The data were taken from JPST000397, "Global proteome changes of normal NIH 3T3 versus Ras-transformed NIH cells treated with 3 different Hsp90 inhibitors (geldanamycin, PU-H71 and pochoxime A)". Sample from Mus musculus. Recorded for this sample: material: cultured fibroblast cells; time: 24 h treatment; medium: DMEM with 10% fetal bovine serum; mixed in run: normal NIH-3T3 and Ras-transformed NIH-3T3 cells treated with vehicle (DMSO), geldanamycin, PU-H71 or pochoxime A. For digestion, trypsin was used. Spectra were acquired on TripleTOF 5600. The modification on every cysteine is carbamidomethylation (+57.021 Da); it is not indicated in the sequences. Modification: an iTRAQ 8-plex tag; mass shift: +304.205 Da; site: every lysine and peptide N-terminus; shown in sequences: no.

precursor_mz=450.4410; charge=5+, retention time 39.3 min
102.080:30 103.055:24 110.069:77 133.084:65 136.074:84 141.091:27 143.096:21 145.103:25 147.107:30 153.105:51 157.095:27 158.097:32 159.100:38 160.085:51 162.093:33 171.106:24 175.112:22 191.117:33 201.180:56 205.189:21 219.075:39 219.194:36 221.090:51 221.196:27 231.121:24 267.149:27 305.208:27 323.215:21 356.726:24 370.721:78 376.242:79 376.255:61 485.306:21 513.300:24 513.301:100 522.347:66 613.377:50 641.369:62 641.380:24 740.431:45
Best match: AHQVVEDGYEFFAK
How sure: 90%
Runners-up: -
Formula: C90[13C]14H154N24[15N]2O29; Calculated monoisotopic mass: 2247.1785 Da; Explained intensity: 39%; Cleavages seen: 5 of 13; Residues whose order the peaks leave open: V5-F12, A13-K14
Assignments:
- imm(H), 110.069
- imm(Y), 136.074
- b4 2+, 370.721
- b1, 376.255
- a2, 485.306
- b2, 513.301
- y2, 522.347
- a3, 613.377
- b3, 641.369
- b4, 740.431